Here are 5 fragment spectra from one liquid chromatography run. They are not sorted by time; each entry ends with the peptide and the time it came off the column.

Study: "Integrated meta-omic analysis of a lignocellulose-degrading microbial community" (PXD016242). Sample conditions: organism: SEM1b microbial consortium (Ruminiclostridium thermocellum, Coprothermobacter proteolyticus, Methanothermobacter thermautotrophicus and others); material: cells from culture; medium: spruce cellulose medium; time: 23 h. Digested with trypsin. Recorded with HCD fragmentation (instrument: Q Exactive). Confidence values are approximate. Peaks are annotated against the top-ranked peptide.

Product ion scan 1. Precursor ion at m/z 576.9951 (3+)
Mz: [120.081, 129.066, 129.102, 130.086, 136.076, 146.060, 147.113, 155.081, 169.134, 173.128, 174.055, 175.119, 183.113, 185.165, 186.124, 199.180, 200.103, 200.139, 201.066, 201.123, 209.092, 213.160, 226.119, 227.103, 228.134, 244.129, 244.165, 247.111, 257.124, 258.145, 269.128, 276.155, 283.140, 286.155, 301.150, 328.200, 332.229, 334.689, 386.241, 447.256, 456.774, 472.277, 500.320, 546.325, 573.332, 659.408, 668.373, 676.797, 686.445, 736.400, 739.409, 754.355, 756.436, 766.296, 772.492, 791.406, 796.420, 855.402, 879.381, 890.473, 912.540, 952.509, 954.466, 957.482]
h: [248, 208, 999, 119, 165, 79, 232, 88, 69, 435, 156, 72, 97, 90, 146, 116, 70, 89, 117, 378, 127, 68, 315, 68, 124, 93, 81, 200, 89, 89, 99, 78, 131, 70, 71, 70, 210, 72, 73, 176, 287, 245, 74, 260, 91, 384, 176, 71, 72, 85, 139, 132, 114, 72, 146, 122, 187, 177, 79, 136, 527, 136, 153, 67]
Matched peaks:
| m/z | ion |
|---|---|
| 147.113 | y1 |
| 332.229 | y3 |
| 447.256 | y4 |
| 546.325 | y5 |
| 659.408 | y6 |
| 772.492 | y7 |
| 386.241 | b4 |
| 668.373 | b7 |
| 334.689 | b7^2 |
| 739.409 | b8 |
| 957.482 | b9 |
| 129.102 | y1-H2O |
| 130.086 | y1-NH3 |
| 257.124 | int(QGA) |
| 258.145 | int(IGS) |
| 283.140 | int(PQG) |
| 301.150 | int(DGK) |
Sequence: KIGSPQGAW(+31.99)IIVDGKK (confidence 90%)
Eluted at 26.4 min

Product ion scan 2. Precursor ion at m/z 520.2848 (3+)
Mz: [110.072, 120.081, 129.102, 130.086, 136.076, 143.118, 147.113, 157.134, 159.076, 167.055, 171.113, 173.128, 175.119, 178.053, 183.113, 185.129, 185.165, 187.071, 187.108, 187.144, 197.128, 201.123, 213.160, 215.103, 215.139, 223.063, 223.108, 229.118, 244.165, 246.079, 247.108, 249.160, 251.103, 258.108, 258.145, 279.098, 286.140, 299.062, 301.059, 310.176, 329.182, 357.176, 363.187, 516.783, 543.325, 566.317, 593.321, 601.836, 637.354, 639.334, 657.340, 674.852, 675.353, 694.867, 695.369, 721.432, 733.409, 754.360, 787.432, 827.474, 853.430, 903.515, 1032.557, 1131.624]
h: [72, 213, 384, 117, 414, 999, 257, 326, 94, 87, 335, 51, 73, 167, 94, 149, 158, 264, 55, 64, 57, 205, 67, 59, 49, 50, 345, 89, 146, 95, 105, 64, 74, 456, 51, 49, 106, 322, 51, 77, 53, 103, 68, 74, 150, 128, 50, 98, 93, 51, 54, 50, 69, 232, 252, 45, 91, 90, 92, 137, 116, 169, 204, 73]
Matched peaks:
| m/z | ion |
|---|---|
| 147.113 | y1 |
| 363.187 | y3 |
| 733.409 | y6 |
| 903.515 | y8 |
| 1032.557 | y9 |
| 516.783 | y9^2 |
| 1131.624 | y10 |
| 566.317 | y10^2 |
| 601.836 | y11^2 |
| 637.354 | y12^2 |
| 694.867 | y13^2 |
| 171.113 | b2 |
| 286.140 | b3 |
| 357.176 | b4 |
| 129.102 | y1-H2O |
| 130.086 | y1-NH3 |
| 593.321 | y11-NH3^2 |
| 143.118 | a2 |
| 258.145 | a3 |
| 329.182 | a4 |
| 258.108 | int(DAA) |
| 695.369 | y13^2+i |
Sequence: AVDAAVEGIKEISQ(+0.98)K (confidence 98%)
Eluted at 28.6 min

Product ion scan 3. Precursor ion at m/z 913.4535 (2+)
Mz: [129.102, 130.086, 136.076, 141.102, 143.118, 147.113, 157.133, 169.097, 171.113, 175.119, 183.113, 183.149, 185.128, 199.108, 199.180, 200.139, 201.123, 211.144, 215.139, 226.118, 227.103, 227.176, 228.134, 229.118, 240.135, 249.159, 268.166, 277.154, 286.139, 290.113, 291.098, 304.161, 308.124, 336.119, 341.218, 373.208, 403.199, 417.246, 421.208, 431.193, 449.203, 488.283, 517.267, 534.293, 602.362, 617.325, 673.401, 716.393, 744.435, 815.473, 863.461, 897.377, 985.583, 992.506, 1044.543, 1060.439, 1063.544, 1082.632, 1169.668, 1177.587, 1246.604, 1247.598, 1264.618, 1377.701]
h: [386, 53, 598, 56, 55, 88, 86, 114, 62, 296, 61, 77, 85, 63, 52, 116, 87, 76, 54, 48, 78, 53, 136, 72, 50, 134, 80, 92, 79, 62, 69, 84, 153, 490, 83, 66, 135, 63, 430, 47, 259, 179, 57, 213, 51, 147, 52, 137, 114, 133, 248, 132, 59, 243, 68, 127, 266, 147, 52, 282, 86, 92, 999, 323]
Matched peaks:
| m/z | ion |
|---|---|
| 175.119 | y1 |
| 304.161 | y2 |
| 417.246 | y3 |
| 488.283 | y4 |
| 617.325 | y5 |
| 716.393 | y6 |
| 863.461 | y7 |
| 992.506 | y8 |
| 1063.544 | y9 |
| 1177.587 | y10 |
| 1264.618 | y11 |
| 1377.701 | y12 |
| 229.118 | b2 |
| 286.139 | b3 |
| 449.203 | b4 |
| 1246.604 | y11-H2O |
| 1247.598 | y11-NH3 |
| 431.193 | b4-H2O |
| 201.123 | a2 |
| 421.208 | a4 |
| 157.133 | int(AI-CO) |
| 185.128 | int(AI) |
| 249.159 | int(YI-CO) |
| 277.154 | int(YI) |
| 336.119 | int(N(+0.98)GY) |
| 136.076 | immonium Y |
Sequence: LN(+0.98)GYISNAEFVEAIER (confidence 95%)
Eluted at 51.6 min

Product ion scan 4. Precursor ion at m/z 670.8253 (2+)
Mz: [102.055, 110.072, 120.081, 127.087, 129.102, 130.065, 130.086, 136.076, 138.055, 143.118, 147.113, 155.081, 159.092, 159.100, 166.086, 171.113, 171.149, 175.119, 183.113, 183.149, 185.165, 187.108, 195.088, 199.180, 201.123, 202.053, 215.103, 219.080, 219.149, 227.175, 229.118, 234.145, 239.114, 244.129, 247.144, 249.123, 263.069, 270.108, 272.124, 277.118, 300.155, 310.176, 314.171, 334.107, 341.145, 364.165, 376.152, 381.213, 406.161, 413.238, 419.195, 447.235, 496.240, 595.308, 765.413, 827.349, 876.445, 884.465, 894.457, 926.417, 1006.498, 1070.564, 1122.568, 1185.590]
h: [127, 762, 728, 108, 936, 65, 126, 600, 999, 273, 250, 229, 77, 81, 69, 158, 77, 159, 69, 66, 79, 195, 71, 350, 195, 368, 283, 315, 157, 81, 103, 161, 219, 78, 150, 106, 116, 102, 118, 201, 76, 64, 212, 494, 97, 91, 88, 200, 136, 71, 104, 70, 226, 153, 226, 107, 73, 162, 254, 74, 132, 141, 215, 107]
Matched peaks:
| m/z | ion |
|---|---|
| 147.113 | y1 |
| 234.145 | y2 |
| 381.213 | y3 |
| 496.240 | y4 |
| 595.308 | y5 |
| 765.413 | y7 |
| 894.457 | y8 |
| 1122.568 | y10 |
| 219.080 | b2 |
| 334.107 | b3 |
| 129.102 | y1-H2O |
| 130.086 | y1-NH3 |
| 876.445 | y8-H2O |
| 155.081 | b2-CH4SO |
| 270.108 | b3-CH4SO |
| 300.155 | int(IEG) |
| 376.152 | int(M(+15.99)DI) |
| 413.238 | int(IEGI) |
| 102.055 | immonium E |
| 120.081 | immonium F |
Sequence: AM(+15.99)DIEGIVN(+0.98)FSK (confidence 99%)
Eluted at 40.4 min

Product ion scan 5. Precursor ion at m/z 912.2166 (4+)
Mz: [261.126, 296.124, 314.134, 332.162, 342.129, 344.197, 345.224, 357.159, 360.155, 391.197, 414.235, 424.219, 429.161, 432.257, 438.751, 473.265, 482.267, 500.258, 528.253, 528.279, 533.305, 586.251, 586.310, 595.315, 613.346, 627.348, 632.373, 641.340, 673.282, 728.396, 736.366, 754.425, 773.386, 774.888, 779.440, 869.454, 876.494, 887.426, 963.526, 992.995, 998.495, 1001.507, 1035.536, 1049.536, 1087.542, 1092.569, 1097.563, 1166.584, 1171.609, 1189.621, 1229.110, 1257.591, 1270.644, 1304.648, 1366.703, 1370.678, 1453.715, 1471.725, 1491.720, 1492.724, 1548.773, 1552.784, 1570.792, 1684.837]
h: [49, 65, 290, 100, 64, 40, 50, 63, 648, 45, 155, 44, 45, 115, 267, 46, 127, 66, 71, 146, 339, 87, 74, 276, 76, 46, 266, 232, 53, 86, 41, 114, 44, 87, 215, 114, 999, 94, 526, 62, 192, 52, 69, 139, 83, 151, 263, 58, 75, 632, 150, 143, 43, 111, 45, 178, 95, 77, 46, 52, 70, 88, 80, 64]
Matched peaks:
| m/z | ion |
|---|---|
| 345.224 | y3 |
| 432.257 | y4 |
| 533.305 | y5 |
| 632.373 | y6 |
| 779.440 | y7 |
| 876.494 | y8 |
| 438.751 | y8^2 |
| 963.526 | y9 |
| 482.267 | y9^2 |
| 1092.569 | y10 |
| 1189.621 | y11 |
| 595.315 | y11^2 |
| 1304.648 | y12 |
| 1548.773 | y14 |
| 774.888 | y14^2 |
| 391.197 | b3 |
| 528.253 | b4 |
| 641.340 | b5 |
| 754.425 | b6 |
| 869.454 | b7 |
| 998.495 | b8 |
| 1097.563 | b9 |
| 1257.591 | b10 |
| 1370.678 | b11 |
| 1471.725 | b12 |
| 736.366 | b12^2 |
| 1570.792 | b13 |
| 1684.837 | b14 |
| 992.995 | b17^2 |
| 1049.536 | b18^2 |
| 1229.110 | b21^2 |
| 473.265 | y9-H2O^2 |
| 586.310 | y11-H2O^2 |
| 1453.715 | b12-H2O |
| 1552.784 | b13-H2O |
| 500.258 | a4 |
| 613.346 | a5 |
| 296.124 | int(PES-H2O) |
| 314.134 | int(PES) |
| 332.162 | int(SPF) |
| 342.129 | int(DPE) |
| 344.197 | int(PFV) |
| 360.155 | int(PFD) |
| 414.235 | int(KN(+0.98)GI) |
| 429.161 | int(DPES) |
| 586.251 | int(PFDPE) |
| 673.282 | int(PFDPES) |
Sequence: YVQHILDEVC(+57.02)ITVNKN(+0.98)GIPFDPESPFVTSGIR (confidence 90%)
Eluted at 56.4 min